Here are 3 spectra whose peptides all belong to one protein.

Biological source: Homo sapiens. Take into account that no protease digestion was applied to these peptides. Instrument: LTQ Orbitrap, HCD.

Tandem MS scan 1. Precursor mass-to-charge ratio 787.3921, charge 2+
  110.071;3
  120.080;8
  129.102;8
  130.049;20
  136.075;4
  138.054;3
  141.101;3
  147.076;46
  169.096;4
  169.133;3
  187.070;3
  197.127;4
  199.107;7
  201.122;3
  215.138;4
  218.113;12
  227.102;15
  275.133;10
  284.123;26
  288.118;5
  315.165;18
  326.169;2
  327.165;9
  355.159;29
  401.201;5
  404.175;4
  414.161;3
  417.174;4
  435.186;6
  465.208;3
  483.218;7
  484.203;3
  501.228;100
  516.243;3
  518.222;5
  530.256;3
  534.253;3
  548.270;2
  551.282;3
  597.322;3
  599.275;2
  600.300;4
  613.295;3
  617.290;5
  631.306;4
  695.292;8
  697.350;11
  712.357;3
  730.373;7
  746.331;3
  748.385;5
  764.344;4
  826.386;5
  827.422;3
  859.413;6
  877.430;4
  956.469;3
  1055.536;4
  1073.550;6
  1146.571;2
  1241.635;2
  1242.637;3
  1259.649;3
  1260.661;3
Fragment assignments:
- 147.08: y1
- 218.11: y2
- 275.13: y3
- 404.18: y4
- 501.23: y5
- 600.30: y6
- 697.35: y7
- 826.39: y8
- 215.14: b2
- 401.20: b4
- 548.27: b5
- 748.39: b7
- 877.43: b8
- 1073.55: b10
- 130.05: y1-NH3
- 483.22: y5-H2O
- 484.20: y5-NH3
- 197.13: b2-H2O
- 530.26: b5-H2O
- 631.31: b6-H2O
- 730.37: b7-H2O
- 859.41: b8-H2O
- 956.47: b9-H2O
- 1055.54: b10-H2O
- 187.07: int GE
- 199.11: int EP-CO
- 201.12: int TV
- 227.10: int EP
- 284.12: int PEG
- 288.12: int TGE
- 326.17: int VEP
- 355.16: int PEGA
- 435.19: int TGEF
- 551.28: int PVPEGA
- 120.08: F immonium
Likeliest peptide: LTGEFTVEPVPEGAQ, probability 0.99

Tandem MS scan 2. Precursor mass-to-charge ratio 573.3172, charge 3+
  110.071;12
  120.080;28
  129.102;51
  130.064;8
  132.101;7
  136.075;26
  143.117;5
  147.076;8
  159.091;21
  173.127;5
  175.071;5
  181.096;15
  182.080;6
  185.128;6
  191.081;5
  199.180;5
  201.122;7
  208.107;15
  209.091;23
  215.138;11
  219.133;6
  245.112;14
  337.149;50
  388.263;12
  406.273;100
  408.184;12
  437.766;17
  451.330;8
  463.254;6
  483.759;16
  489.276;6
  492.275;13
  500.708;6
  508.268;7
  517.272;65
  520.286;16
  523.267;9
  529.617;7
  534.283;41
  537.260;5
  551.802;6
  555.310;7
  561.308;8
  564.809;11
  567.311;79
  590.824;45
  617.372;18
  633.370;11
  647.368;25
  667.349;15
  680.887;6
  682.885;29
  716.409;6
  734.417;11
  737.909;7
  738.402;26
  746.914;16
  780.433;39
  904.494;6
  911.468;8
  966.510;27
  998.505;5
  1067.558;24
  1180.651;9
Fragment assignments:
- 132.10: y1
- 219.13: y2
- 489.28: y5
- 617.37: y6
- 780.43: y7
- 966.51: y8
- 483.76: y8++
- 1067.56: y9
- 534.28: y9++
- 1180.65: y10
- 590.82: y10++
- 647.37: y11++
- 682.89: y12++
- 746.91: y13++
- 201.12: y2-H2O
- 737.91: y13-H2O++
- 738.40: y13-NH3++
- 208.11: b2-H2O
- 209.09: b2-NH3
- 337.15: b3-NH3
- 408.18: b4-NH3
- 520.29: b5-H2O
- 633.37: b6-H2O
- 734.42: b7-H2O
- 567.31: precursor-H2O+++
- 185.13: int AI
- 215.14: int IT
- 136.08: Y immonium
- 159.09: W immonium
Likeliest peptide: QPQAIITWYKRGGSL, probability 0.99

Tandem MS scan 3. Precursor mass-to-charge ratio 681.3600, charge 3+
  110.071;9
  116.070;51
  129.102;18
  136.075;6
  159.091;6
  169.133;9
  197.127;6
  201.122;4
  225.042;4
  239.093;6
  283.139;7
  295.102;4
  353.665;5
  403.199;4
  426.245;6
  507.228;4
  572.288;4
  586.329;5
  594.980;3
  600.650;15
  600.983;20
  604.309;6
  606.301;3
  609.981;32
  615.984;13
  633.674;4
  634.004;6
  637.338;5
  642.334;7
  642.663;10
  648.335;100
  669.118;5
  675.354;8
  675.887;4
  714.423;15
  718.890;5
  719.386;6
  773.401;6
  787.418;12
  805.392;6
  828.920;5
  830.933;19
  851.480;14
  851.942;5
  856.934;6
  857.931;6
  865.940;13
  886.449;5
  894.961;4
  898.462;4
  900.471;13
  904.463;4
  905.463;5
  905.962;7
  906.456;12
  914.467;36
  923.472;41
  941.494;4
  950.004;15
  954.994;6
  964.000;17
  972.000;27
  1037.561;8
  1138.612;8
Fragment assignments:
- 116.07: y1
- 586.33: y6
- 714.42: y7
- 851.48: y8
- 426.25: y8++
- 1037.56: y9
- 1138.61: y10
- 718.89: y13++
- 787.42: y14++
- 830.93: y15++
- 894.96: y16++
- 923.47: y17++
- 615.98: y17+++
- 972.00: y18++
- 648.34: y18+++
- 197.13: b2
- 606.30: b6
- 805.39: b8
- 403.20: b8++
- 904.46: b9
- 964.00: b18++
- 914.47: y17-H2O++
- 886.45: b9-H2O
- 898.46: b17-H2O++
- 954.99: b18-H2O++
- 169.13: a2
- 675.35: precursor-H2O+++
- 201.12: int VT
- 283.14: int PGQ
- 507.23: int PGQSH
- 110.07: H immonium
- 159.09: W immonium
- 719.39: y13++ M+1
Likeliest peptide: VPGQSHAQVTWHKRGGSLP, probability 0.99

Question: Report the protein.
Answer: Basement membrane-specific heparan sulfate proteoglycan core protein (HSPG2, P98160).